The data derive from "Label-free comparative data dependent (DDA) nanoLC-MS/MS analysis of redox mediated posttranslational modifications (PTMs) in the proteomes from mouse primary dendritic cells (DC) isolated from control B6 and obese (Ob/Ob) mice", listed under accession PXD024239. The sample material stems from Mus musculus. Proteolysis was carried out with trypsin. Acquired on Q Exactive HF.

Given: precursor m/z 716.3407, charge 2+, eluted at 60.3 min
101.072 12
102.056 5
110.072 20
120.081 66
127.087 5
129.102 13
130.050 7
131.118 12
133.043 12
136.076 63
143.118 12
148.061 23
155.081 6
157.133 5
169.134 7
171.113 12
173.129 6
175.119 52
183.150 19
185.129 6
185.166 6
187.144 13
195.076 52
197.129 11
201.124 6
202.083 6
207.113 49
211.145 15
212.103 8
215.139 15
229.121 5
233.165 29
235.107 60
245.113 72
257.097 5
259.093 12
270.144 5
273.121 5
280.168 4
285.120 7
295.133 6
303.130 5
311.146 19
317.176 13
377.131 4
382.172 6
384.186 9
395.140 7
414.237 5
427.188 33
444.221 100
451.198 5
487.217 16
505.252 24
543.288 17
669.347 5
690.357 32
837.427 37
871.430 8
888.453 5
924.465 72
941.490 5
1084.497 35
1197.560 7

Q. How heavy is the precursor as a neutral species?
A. Taking the proton mass 1.00728 off the m/z and then multiplying by 2 gives 1430.667 Da.

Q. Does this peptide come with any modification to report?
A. Yes, it bears carbamidomethylation on C4.

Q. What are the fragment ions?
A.
imm(F): 120.081
int(PG-CO): 127.087
imm(C(cam)): 133.043
imm(Y): 136.076
int(PG): 155.081
int(AL-CO): 157.133
int(VP-CO): 169.134
y1: 175.119
int(AL): 185.129
int(VP): 197.129
a2: 207.113
b2: 235.107
y2-NH3: 273.121
int(C(+57.02)SF-H2O): 377.131
int(C(+57.02)SF): 395.140
y4: 444.221
y5: 543.288
y6: 690.357
y7: 837.427
y8: 924.465
y9: 1084.497

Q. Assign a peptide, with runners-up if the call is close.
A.
* YALC(+57.02)SFFVPGDR (prob. 99%)

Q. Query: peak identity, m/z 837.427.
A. The signal at m/z 837.427 is annotated y7: the last 7 residues (FFVPGDR), charge 1+.

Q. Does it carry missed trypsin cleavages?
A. The peptide contains none.

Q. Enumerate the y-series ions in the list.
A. y1, y4, y5, y6, y7, y8 and y9.

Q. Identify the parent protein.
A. WD repeat-containing protein 3 (Wdr3, Q8BHB4), residues 455 to 466.